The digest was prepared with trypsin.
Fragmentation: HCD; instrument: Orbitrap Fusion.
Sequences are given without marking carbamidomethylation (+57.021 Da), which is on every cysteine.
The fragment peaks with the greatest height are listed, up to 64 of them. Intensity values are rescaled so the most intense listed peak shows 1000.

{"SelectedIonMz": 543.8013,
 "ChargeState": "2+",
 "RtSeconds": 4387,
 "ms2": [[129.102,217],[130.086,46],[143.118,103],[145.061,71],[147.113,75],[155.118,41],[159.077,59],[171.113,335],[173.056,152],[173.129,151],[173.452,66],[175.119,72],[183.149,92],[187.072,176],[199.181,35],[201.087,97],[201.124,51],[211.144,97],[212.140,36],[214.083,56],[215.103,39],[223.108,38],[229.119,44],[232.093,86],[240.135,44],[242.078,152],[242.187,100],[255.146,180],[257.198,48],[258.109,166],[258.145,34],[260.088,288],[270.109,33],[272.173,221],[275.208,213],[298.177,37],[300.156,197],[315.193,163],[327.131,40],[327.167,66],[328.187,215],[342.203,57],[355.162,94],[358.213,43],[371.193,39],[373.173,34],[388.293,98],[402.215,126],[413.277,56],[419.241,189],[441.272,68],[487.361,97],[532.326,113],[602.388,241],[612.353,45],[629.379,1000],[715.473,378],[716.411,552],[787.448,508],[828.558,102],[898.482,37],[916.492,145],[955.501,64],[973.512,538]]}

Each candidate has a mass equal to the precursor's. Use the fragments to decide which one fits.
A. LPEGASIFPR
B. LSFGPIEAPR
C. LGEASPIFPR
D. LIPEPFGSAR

C: LGEASPIFPR. Matched b and y ions by option: 6 for A, 4 for B, 13 for C and 2 for D.

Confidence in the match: high, 99%
Peaks accounted for:
  175.119 y1
  272.173 y2
  419.241 y3
  532.326 y4
  629.379 y5
  315.193 y5++
  716.411 y6
  787.448 y7
  916.492 y8
  973.512 y9
  171.113 b2
  300.156 b3
  371.193 b4
  255.146 y2-NH3
  402.215 y3-NH3
  612.353 y5-NH3
  898.482 y8-H2O
  955.501 y9-H2O
  143.118 a2
  159.077 AS internal
  183.149 PI-CO internal
  187.072 GE internal
  201.087 EA internal
  211.144 PI internal
  258.109 GEA internal
  298.177 SPI internal
  358.213 PIF internal